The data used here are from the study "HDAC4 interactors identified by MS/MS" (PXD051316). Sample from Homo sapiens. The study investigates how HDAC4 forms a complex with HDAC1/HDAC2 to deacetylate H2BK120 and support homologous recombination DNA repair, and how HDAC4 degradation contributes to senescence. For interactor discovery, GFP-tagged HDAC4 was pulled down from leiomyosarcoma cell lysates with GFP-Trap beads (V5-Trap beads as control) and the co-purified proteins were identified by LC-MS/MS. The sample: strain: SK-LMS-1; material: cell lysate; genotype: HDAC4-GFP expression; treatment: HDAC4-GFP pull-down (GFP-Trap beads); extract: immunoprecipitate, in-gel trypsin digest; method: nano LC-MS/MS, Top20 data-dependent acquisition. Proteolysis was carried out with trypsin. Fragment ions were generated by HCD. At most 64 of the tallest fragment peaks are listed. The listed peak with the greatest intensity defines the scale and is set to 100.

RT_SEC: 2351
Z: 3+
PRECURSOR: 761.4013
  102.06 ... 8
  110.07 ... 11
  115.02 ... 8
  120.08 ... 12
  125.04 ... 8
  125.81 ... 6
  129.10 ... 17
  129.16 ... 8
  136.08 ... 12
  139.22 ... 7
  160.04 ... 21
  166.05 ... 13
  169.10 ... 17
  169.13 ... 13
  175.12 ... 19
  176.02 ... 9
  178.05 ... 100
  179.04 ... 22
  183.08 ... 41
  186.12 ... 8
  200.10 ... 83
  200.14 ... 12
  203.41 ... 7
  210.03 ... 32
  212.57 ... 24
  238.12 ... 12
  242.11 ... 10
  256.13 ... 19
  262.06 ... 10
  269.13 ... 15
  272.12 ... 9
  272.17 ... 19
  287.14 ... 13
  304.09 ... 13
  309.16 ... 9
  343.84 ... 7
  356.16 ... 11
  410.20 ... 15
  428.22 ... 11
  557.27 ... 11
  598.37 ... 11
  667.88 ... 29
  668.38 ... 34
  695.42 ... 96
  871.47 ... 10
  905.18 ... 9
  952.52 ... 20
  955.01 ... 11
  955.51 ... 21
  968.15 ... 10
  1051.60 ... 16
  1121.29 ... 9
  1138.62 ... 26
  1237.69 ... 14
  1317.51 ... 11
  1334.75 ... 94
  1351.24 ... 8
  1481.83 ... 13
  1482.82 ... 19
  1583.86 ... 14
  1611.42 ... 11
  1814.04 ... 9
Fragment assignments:
- 102.06: Imm-E
- 120.08: Imm-F
- 169.10: internal PA
- 175.12: y1
- 183.08: b2-NH3
- 200.10: b2
- 238.12: internal SPA-H2O
- 256.13: internal SPA
- 269.13: b3-H2O
- 272.12: internal SSP
- 272.17: y2
- 287.14: b3
- 356.16: b4-H2O
- 428.22: internal PASAT
- 598.37: y5
- 667.88: y12++
- 668.38: y12++ isotope
- 695.42: y6
- 952.52: y8
- 955.01: y18++
- 955.51: y18++ isotope
- 1051.60: y9
- 1138.62: y10
- 1237.69: y11
- 1334.75: y12
Putative peptide: AQSSPASATFPVSVQEPPTKPR
Match probability: 99%
Other possibilities: n/a
Molecular formula: C100H160N28O33; Explained intensity: 55%; From protein: Histone deacetylase 4 (HDAC4, P56524); Location: 630-651; Organism: Homo sapiens; Measured neutral mass: 2281.182 Da; Residues whose order the peaks leave open: A1-Q2, P5-F10, Q15-E16, P18-K20